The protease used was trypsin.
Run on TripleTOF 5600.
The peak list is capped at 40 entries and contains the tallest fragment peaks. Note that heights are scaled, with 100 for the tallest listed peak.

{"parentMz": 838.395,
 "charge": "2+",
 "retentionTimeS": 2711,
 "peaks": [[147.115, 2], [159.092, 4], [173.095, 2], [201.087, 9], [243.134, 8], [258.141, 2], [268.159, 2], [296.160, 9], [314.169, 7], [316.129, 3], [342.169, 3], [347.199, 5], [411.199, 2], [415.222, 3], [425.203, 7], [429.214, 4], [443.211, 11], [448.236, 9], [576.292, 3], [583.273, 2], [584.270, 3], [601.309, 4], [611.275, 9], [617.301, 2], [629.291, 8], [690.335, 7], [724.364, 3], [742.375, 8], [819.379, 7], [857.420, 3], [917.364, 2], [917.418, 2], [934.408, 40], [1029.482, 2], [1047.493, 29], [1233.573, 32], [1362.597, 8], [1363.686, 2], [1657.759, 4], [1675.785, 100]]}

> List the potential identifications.
EALEWLDENQTAEK
Conf.: 99%

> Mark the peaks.
1675.785 precursor+
934.408 y8+
1233.573 y10+
1047.493 y9+
443.211 b4+
201.087 b2+
296.160 b3-H2O+
448.236 y4+
611.275 b5-H2O+
243.134 int LE
629.291 b5+
742.375 b6+
1362.597 y11+
314.169 b3+
819.379 y7+
690.335 y6+
425.203 b4-H2O+
347.199 y3+
429.214 int LEW
159.092 W immonium
576.292 y5+
316.129 int EW
724.364 b6-H2O+
857.420 b7+
173.095 a2+
1029.482 y9-H2O+
147.115 y1+
411.199 int LEW-H2O
617.301 y10++
258.141 y2-H2O+